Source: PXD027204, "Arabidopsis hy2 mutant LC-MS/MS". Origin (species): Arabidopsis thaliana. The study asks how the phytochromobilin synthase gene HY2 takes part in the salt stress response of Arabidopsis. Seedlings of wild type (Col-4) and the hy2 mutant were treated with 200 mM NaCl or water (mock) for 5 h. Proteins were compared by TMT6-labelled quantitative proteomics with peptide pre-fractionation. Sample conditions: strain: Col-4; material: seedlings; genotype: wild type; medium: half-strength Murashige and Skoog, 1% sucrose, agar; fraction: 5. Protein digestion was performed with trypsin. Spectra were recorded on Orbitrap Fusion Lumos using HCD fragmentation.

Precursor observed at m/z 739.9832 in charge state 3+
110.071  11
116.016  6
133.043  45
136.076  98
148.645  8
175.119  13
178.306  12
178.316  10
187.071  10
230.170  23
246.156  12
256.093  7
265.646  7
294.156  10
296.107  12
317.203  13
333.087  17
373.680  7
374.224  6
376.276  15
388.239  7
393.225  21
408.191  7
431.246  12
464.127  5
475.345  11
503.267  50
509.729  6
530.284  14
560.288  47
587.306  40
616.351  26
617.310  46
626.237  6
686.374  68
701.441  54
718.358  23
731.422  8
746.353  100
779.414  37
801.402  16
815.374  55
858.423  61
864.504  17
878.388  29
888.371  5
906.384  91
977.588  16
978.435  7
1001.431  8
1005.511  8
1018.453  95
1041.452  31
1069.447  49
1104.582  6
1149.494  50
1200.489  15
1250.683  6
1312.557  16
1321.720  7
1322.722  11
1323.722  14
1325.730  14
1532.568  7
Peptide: (+229.16)-SGGEGEC(+57.02)YMC(+57.02)GDVGHFAR
Match confidence: 0.99
Chemical formula: C88[13C]4H137N26[15N]O31S3
Calculated monoisotopic mass: 2216.9240 Da
Bonds covered: 17 of 17
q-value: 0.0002
Precursor neutral mass: 2216.928 Da
Order taken from the database: none
Fragment matches:
ion	m/z
y1	175.119
y2	246.156
y3	393.225
y4	530.284
y4++	265.646
y5	587.306
y5++	294.156
y6	686.374
y7	801.402
y8	858.423
y9	1018.453
y9++	509.729
y10	1149.494
y11	1312.557
b1	317.203
b2	374.224
b3	431.246
b4	560.288
b5	617.310
b6	746.353
b7	906.384
b8	1069.447
b9	1200.489
b12	1532.568
y9-NH3	1001.431
b7-H2O	888.371
a6	718.358
a7	878.388
a8	1041.452
internal-GE	187.071
internal-C(+57.02)GD	333.087
internal-MC(+57.02)GD	464.127
immonium H	110.071
immonium C(cam)	133.043
immonium Y	136.076
tag ion	230.170